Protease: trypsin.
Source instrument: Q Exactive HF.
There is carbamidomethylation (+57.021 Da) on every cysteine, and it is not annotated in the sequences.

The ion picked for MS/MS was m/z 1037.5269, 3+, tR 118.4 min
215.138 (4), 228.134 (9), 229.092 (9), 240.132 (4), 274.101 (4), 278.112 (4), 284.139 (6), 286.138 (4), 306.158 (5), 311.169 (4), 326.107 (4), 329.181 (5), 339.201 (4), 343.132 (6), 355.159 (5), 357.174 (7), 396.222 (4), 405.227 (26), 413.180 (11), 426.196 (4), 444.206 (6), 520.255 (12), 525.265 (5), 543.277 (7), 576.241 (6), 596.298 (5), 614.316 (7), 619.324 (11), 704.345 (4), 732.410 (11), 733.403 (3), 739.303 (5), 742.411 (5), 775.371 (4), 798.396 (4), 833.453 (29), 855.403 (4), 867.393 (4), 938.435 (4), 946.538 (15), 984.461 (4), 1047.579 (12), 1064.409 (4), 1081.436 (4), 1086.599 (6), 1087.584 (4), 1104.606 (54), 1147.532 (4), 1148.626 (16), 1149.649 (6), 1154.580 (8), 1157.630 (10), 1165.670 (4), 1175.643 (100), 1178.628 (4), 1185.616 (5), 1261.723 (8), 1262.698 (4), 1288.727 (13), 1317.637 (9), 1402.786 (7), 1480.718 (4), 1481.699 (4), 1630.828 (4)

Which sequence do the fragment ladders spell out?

For precursor m/z 1037.5269 and charge 3+: neutral mass 3109.559 Da.

The y ladder begins at 19.018 (water plus a proton) and is read from the C-terminus:
y2 306.158: +287.140 = a gap, perhaps M + R, or T + W
y3 405.227: +99.069 = V
y4 520.255: +115.028 = D
y5 619.324: +99.069 = V
y6 732.410: +113.086 = L/I
y7 833.453: +101.043 = T
y8 946.538: +113.085 = L/I
y9 1047.579: +101.041 = T
y10 1104.606: +57.027 = G
y11 1175.643: +71.037 = A
y12 1288.727: +113.084 = L/I
y13 1402.786: +114.059 = N
From the end of the y ladder to the whole peptide (MH+): 1707.78 = an unresolved gap

We read the b series from the N-terminus, starting from a proton (1.007):
b? 228.134: +227.127 = a gap, perhaps A + R, or L/I + N, or Q + V
b? 357.174: +129.040 = E
b? 444.206: +87.032 = S
b? 543.277: +99.071 = V
b? 614.316: +71.039 = A
b? 742.411: +128.095 = K
b? 1154.580: +412.169 = an unresolved gap
b? 1317.637: +163.057 = Y
b? 1480.718: +163.081 = Y

From b 1480.718, y 1402.786 and the neutral mass: 228.07 = tentatively N + N

Result: {227.127}ESVAK{412.169}YY{228.07}NLAGTLTLVDV{287.140}, incomplete where a mass is shown. Mass does not tell L from I, so L stands for either.

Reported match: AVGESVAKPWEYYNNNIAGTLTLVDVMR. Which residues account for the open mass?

AVG accounts for the 227.127 gap (calc. 227.127).
PWE accounts for the 412.169 gap (calc. 412.175).
NN accounts for the 228.07 gap (calc. 228.086).
MR accounts for the 287.140 gap (calc. 287.142).
Total: 3109.554 Da calculated, 3109.559 Da from the precursor.

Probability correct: 0.99
Fragment annotation: [(215.14, "int TL"), (228.13, "b(3)"), (229.09, "int NN"), (274.10, "int GES"), (278.11, "int YN"), (284.14, "int PW"), (286.14, "int VGE"), (306.16, "y(2)"), (329.18, "a(4)"), (357.17, "b(4)"), (405.23, "y(3)"), (413.18, "int PWE"), (426.20, "b(5)-H2O"), (444.21, "b(5)"), (520.26, "y(4)"), (525.27, "b(6)-H2O"), (543.28, "b(6)"), (576.24, "int PWEY"), (596.30, "b(7)-H2O"), (614.32, "b(7)"), (619.32, "y(5)"), (732.41, "y(6)"), (739.30, "int PWEYY"), (742.41, "b(8)"), (833.45, "y(7)"), (946.54, "y(8)"), (1047.58, "y(9)"), (1086.60, "y(10)-H2O"), (1087.58, "y(10)-NH3"), (1104.61, "y(10)"), (1154.58, "b(11)"), (1157.63, "y(11)-H2O"), (1175.64, "y(11)"), (1288.73, "y(12)"), (1317.64, "b(12)"), (1402.79, "y(13)"), (1480.72, "b(13)"), (1630.83, "y(15)")]